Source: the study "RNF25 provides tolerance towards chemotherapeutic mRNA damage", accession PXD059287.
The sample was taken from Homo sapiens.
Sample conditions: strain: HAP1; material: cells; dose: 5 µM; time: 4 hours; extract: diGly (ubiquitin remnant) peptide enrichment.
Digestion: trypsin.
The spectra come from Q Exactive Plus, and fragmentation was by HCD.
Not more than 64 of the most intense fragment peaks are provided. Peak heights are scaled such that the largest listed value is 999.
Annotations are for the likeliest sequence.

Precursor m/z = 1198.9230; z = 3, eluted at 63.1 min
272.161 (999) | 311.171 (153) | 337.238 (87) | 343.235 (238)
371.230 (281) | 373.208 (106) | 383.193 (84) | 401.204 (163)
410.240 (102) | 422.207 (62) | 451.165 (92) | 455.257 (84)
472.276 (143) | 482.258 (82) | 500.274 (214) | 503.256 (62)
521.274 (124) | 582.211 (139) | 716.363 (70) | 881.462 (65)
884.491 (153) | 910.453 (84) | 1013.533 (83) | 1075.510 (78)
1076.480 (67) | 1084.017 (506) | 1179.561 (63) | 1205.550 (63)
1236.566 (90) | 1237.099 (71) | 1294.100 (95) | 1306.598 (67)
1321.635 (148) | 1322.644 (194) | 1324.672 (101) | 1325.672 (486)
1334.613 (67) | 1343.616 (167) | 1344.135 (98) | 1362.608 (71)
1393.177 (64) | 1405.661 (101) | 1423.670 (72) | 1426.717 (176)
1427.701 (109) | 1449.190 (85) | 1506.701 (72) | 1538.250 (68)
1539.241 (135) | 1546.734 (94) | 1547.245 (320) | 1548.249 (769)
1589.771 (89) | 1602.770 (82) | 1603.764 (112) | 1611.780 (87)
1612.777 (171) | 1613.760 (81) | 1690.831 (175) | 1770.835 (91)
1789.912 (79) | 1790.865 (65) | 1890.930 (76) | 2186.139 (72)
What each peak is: y3 +SVK[+4.0251] = 337.238 | y8 = 884.491 | y9 +E = 1013.533 | y12 +PSQ = 1325.672 | y13 +T = 1426.717 | y14 +Y = 1589.771 | y15 +T = 1690.831 | y16 +V = 1789.912 | y17 +T = 1890.930 | y22²⁺ = 1179.561 | y23²⁺ +N = 1236.566 | y24²⁺ +D = 1294.100 | y25²⁺ +V = 1343.616 | y26²⁺ +V = 1393.177 | y29²⁺ +PVN = 1548.249 | y30²⁺ +E = 1612.777 | b3 +TGL = 272.161 | b4 +V = 371.230 | b5 +E = 500.274 | y25-H2O²⁺ = 1334.613 | y29-H2O²⁺ = 1539.241 | y30-H2O²⁺ = 1603.764 | b5-H2O = 482.258 | a4 = 343.235 | a5 = 472.276 | int(PVN) = 311.171 | int(PVNV) = 410.240
Matches:
1. TGLVEPVNVVDNGDGTHTVTYTPSQEGPYMVSVK[+4.0251] (0.99)
Modifications: a SILAC label on K34 | Calculated mass: 3593.7498 Da | Error: -0.7 ppm | Explained intensity: 57% | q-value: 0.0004 | Organism: Homo sapiens | Measured neutral mass: 3593.747 Da | Order not fixed by the main ion series: T1-L3, P6-N8, G13-H17, P23-Q25, G27-V31, S32-K34